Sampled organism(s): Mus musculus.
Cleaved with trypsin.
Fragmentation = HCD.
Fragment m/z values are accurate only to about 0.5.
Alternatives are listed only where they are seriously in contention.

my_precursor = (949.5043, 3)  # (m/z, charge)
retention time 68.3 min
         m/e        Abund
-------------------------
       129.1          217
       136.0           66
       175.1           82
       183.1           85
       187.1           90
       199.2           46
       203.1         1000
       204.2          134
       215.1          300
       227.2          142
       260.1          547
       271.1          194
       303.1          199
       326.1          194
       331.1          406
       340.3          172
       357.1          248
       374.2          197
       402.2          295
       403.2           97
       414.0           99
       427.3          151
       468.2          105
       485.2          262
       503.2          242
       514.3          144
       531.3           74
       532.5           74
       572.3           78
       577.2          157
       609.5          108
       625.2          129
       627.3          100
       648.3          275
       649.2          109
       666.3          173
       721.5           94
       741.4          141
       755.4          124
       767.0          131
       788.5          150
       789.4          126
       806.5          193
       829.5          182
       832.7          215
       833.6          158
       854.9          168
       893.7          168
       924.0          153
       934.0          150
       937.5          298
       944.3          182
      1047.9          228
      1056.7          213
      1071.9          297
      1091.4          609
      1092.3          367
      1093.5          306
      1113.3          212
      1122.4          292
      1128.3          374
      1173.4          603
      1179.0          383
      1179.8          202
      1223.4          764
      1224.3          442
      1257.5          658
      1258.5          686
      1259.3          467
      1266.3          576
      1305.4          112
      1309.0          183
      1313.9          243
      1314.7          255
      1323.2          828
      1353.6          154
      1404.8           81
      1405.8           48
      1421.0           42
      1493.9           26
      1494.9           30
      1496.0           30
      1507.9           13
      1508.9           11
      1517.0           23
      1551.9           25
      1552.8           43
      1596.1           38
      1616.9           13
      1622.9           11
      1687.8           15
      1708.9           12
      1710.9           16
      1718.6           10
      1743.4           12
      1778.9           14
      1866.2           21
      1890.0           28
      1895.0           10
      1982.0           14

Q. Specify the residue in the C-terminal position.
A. A, that is, alanine.

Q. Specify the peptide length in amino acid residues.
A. It has 28 residues.

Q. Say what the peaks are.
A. 203.1 (y_2) | 829.5 (y_8) | 1493.9 (y_14) | 1708.9 (y_16) | 854.9 (y_16^2+) | 1047.9 (y_20^2+) | 1091.4 (y_21^2+) | 1223.4 (y_23^2+) | 1258.5 (y_24^2+) | 129.1 (b_2) | 260.1 (b_3) | 331.1 (b_4) | 402.2 (b_5) | 503.2 (b_6) | 666.3 (b_7) | 937.5 (b_10) | 1353.6 (b_14) | 1551.9 (b_16) | 1890.0 (b_19) | 1179.0 (b_23^2+) | 1266.3 (b_25^2+) | 485.2 (b_6-H2O) | 648.3 (b_7-H2O) | 303.1 (a_4) | 374.2 (a_5) | 136.0 (Y immonium) | 649.2 (b_7-H2O 13C) | 1494.9 (y_14 13C)

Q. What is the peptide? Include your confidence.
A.
1. GAMAATYSALNSSKPTPQLKPIESSILA - 99%

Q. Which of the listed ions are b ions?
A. b2, b3, b4, b5, b6, b7, b10, b14, b16, b19, b23 and b25.

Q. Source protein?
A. Ribosomal protein S6 kinase alpha-1 (Rps6ka1, P18653), residues 685 to 712.

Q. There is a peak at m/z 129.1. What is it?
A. m/z 129.1, ion b_2, the first 2 residues (GA), charge 1+.